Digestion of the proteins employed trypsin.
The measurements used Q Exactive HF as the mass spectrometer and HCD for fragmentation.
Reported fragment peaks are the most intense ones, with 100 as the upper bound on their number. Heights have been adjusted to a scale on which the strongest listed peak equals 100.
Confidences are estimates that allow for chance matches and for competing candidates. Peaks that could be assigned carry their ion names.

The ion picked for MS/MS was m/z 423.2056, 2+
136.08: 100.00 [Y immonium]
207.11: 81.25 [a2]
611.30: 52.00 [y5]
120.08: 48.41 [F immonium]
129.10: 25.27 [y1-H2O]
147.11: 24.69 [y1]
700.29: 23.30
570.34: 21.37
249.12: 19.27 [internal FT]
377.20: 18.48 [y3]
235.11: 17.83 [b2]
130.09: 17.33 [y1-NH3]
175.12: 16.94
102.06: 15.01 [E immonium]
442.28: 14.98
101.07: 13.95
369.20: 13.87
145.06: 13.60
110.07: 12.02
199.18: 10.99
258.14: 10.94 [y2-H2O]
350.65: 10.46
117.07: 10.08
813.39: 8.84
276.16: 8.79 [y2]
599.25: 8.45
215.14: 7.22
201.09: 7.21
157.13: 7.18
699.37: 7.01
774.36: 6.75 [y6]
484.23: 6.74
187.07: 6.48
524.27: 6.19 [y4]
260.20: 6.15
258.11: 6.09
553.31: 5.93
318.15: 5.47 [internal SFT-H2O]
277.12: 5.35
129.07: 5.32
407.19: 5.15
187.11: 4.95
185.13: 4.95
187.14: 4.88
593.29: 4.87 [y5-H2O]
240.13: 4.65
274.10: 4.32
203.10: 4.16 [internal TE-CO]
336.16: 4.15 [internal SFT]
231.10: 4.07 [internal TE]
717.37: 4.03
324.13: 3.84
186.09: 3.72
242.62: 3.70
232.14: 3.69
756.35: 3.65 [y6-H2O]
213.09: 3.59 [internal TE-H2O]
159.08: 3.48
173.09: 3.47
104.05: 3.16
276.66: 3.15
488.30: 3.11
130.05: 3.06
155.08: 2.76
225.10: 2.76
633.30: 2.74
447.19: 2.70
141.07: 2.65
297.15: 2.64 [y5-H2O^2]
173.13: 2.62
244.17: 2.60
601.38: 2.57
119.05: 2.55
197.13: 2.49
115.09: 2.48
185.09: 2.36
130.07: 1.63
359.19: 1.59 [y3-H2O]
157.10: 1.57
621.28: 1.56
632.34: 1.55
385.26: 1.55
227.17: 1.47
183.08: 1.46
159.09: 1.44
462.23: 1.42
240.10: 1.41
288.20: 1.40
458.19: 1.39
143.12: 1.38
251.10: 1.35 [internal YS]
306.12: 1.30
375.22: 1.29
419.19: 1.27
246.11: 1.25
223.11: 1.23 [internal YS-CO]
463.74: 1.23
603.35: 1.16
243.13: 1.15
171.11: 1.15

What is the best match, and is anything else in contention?
AYSFTEK, probability 0.99

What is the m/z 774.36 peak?
The signal at m/z 774.36 corresponds to y6, namely the last 6 residues (YSFTEK), charge 1+.

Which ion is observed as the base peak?
At m/z 136.08: Y immonium, corresponding to the immonium ion of tyrosine.

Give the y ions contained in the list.
y1, y2, y3, y4, y5 and y6.

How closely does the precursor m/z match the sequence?
From the calculated m/z, 423.2056, an error of 0.0 ppm follows.